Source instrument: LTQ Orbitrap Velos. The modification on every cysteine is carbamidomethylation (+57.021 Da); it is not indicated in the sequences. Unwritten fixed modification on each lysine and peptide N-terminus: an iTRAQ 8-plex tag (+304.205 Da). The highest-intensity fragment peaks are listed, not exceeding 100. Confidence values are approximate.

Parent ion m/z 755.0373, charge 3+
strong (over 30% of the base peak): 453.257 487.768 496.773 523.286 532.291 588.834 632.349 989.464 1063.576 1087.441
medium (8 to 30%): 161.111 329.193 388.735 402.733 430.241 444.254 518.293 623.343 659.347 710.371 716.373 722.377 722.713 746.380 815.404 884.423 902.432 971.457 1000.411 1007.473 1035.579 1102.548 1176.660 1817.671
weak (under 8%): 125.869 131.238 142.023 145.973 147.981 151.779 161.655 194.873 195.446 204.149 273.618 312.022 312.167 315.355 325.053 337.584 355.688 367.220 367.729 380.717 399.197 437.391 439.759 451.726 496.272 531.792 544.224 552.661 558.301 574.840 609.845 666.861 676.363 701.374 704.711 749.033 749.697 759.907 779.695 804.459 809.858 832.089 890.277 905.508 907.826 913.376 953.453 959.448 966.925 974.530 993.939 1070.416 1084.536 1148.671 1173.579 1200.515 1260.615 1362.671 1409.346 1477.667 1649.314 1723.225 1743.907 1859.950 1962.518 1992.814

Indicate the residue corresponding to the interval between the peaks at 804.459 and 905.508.
The two peaks differ by 101.049; this matches threonine (T), residue mass 101.048.

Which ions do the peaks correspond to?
[(329.193, "y3 +GPR"), (430.241, "y4 +T"), (558.301, "y5 +Q"), (659.347, "y6 +T"), (746.380, "y7 +S"), (913.376, "y8 +S[Phospho]"), (1000.411, "y9 +S"), (1087.441, "y10 +S"), (544.224, "y10++"), (1200.515, "y11 +I"), (367.220, "b4++"), (804.459, "b5 +A"), (402.733, "b5++"), (905.508, "b6 +T"), (453.257, "b6++"), (496.773, "b7++ +S"), (1063.576, "b8 +A"), (532.291, "b8++"), (1176.660, "b9 +I"), (588.834, "b9++"), (632.349, "b10++ +S"), (312.167, "y3-NH3"), (815.404, "y8-H3PO4"), (902.432, "y9-H3PO4"), (989.464, "y10-H3PO4"), (1070.416, "y10-NH3"), (1102.548, "y11-H3PO4"), (1173.579, "y12-H3PO4"), (1260.615, "y13-H3PO4"), (444.254, "b6-H2O++"), (974.530, "b7-H2O"), (487.768, "b7-H2O++"), (523.286, "b8-H2O++"), (623.343, "b10-H2O++"), (666.861, "b11-H2O++"), (710.371, "b12-H3PO4++"), (959.448, "b16-NH3++"), (1035.579, "a8"), (1148.671, "a9"), (722.377, "precursor-H3PO4+++"), (749.033, "precursor-H2O+++"), (722.713, "precursor-H3PO4+++ iso1")]

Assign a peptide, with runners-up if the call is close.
{"RGNTATSAISSS[Phospho]STQTGPR": "high"}